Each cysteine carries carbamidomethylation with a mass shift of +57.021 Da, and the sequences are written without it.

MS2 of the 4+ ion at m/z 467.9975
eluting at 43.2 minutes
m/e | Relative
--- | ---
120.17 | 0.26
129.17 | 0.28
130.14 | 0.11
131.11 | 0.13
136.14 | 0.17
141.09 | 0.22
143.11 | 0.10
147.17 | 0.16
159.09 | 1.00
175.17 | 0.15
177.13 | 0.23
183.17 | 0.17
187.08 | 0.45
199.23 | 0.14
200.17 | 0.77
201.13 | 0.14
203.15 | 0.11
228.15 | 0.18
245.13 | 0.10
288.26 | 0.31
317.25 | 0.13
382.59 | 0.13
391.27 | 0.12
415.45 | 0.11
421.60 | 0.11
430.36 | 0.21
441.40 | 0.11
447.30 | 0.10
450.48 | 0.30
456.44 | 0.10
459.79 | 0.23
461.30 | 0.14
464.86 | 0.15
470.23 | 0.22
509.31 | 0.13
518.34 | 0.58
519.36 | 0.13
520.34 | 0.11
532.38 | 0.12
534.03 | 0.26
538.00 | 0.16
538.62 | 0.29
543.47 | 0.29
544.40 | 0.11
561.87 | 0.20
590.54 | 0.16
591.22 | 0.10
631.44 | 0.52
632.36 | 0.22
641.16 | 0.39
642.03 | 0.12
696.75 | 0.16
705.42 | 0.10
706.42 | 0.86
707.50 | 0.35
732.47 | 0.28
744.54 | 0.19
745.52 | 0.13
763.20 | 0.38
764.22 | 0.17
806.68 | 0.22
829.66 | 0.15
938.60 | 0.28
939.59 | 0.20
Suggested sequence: DAASDETLKGHLLTELR (almost certain)
Chemical formula: C79H133N23O29
Precursor error: -1.6 ppm
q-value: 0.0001
Protein: GST C-terminal domain-containing protein (A0A913XX41)
Protein positions: 129-145
Species: Exaiptasia diaphana
Order not fixed by the main ion series: D1-A2, T14-E15
Fragment ions: [(159.09, "a2"), (175.17, "y1"), (187.08, "b2"), (288.26, "y2"), (441.40, "y7++"), (518.34, "y4"), (519.36, "y4 M+1"), (534.03, "y9++"), (590.54, "y10++"), (631.44, "y5"), (632.36, "y5 M+1"), (641.16, "y11++"), (705.42, "y12++"), (744.54, "y6"), (763.20, "y13++"), (806.68, "y14++"), (938.60, "y8"), (939.59, "y8 M+1")]

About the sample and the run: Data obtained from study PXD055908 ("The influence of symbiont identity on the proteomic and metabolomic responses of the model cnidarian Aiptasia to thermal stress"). Sample source (organism): Exaiptasia diaphana. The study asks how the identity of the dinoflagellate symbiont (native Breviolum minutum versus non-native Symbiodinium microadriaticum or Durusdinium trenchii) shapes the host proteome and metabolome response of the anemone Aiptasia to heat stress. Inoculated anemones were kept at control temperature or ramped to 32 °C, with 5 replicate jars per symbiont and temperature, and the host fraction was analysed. Sample conditions: material: host tissue fraction (symbionts removed). Digestion enzyme: trypsin. For these measurements the instrument was Orbitrap Fusion Lumos and fragmentation was done by HCD. Fragment m/z values are accurate only to about 0.5.